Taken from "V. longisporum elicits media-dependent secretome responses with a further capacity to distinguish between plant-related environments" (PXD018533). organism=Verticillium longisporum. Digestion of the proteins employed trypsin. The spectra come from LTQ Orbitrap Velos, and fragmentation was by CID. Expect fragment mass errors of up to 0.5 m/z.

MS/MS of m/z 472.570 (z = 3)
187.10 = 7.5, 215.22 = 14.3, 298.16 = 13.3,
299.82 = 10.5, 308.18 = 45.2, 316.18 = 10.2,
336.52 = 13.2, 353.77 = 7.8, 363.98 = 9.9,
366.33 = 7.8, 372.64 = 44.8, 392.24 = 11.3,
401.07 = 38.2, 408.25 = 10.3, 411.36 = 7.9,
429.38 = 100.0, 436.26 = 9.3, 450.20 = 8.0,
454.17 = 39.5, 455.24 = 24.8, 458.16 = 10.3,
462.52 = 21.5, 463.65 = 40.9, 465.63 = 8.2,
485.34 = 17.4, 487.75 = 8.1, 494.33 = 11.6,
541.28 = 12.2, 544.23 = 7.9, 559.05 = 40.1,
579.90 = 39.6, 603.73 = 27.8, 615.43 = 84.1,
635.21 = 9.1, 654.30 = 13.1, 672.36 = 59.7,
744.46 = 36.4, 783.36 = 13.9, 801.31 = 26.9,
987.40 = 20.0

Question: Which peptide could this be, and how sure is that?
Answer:
- AWTEALEWPGQK (99%)

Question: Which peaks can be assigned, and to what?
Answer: y4++ (215.22) | y5+ (615.43) | y5++ (308.18) | y6+ (744.46) | y6++ (372.64) | y10++ (579.90) | b5+ (559.05) | b6+ (672.36) | b6++ (336.52) | b7+ (801.31) | b7++ (401.07) | b8+ (987.40) | b8++ (494.33) | b11++ (635.21) | y4-H2O+ (411.36) | b5-H2O+ (541.28) | b6-H2O+ (654.30) | b7-H2O+ (783.36) | b7-H2O++ (392.24) | b8-H2O++ (485.34) | y4+ or y7++ (429.38)

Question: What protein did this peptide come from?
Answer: Phosphodiesterase (BN1708_000961, A0A0G4M910), residues 615 to 626 (shared; other genes: 4).

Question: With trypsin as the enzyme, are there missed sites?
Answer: No missed cleavages.

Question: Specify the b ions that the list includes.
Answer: b5, b6, b7, b8 and b11.

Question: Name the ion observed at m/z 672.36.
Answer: m/z 672.36 = b6+; the first 6 residues (AWTEAL), charge 1+.